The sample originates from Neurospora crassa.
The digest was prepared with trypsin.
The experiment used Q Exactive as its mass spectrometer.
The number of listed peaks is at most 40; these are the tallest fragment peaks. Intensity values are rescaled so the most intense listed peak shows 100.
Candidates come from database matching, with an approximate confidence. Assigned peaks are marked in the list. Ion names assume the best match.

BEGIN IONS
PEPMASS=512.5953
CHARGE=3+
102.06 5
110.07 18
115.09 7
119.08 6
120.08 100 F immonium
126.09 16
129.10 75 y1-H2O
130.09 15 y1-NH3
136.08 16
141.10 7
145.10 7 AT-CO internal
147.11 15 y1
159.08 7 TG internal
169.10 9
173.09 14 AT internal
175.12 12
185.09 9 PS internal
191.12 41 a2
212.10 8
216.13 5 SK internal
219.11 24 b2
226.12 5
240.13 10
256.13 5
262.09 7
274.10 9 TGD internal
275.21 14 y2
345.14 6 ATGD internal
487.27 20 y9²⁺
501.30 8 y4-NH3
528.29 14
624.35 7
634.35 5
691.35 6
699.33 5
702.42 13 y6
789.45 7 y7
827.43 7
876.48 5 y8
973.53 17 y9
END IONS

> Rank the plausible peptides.
* FAATGDPSSPSKDKK: almost certain

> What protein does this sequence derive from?
Carboxylesterase type B domain-containing protein (NCU04930, V5IPT2), residues 532 to 546.

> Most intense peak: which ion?
The signal at m/z 120.08 corresponds to F immonium, namely the immonium ion of phenylalanine.